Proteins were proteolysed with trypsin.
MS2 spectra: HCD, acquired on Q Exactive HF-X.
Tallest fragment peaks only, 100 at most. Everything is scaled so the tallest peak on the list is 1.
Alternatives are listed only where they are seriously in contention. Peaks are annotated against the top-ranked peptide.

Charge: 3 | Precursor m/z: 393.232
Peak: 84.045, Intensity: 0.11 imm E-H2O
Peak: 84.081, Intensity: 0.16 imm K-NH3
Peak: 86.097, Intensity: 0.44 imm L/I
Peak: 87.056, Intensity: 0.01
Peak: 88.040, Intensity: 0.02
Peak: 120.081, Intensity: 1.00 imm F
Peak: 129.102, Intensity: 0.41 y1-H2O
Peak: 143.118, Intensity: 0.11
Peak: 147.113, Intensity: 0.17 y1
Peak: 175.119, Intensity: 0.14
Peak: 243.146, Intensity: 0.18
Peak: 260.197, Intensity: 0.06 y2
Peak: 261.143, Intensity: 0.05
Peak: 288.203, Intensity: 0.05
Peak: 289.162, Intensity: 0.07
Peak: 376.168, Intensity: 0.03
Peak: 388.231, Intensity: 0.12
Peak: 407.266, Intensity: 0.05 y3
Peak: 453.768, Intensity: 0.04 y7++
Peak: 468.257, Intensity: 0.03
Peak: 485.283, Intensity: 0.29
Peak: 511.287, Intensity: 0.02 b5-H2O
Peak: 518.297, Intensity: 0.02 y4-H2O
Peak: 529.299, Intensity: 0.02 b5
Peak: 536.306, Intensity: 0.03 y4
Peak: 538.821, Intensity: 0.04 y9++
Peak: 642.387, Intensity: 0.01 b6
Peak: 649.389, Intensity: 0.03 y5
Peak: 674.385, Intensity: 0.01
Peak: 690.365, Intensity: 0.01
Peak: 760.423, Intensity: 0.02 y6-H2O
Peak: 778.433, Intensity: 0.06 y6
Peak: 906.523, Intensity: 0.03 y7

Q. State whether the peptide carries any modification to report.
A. No, there is none to report.

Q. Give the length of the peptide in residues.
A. Peptide length = 10 residues.

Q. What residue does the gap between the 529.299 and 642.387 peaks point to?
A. The distance between the peaks is 113.088, which fits the residue mass of leucine or isoleucine (L/I), 113.084.

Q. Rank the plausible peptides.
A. TGLKELEFLK, confident

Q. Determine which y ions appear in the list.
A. y1, y2, y3, y4, y5, y6, y7 and y9.